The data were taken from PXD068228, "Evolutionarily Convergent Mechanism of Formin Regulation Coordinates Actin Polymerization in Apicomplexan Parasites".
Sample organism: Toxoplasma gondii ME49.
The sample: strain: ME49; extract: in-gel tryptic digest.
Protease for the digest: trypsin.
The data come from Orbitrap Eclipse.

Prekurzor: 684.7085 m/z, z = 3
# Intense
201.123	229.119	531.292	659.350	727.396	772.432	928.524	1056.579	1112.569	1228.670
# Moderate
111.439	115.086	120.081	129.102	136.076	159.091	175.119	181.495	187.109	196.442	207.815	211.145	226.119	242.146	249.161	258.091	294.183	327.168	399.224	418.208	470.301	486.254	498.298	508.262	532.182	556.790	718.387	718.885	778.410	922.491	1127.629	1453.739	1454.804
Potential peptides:
1) DLLGVTPQTAQGVLQLNER - high
Modified residues: none
Calculated monoisotopic mass: 2051.1011 Da
Explained intensity: 67%
Cleavages seen: 13 of 18
Precursor neutral mass: 2051.104 Da
Stretches of unproven order: D1-L2, L3-G4, P7-Q8, G12-V13, N17-E18
Fragment annotation: 175.12 [y1] | 201.12 [a2] | 226.12 [int PQ] | 229.12 [b2] | 327.17 [int TPQ] | 399.22 [b4] | 418.21 [y3] | 470.30 [a5] | 498.30 [b5] | 531.29 [y4] | 659.35 [y5] | 718.39 [y13-H2O++] | 718.89 [y13-NH3++] | 727.40 [y13++] | 772.43 [y6] | 928.52 [y8] | 1056.58 [y9] | 1127.63 [y10] | 1228.67 [y11]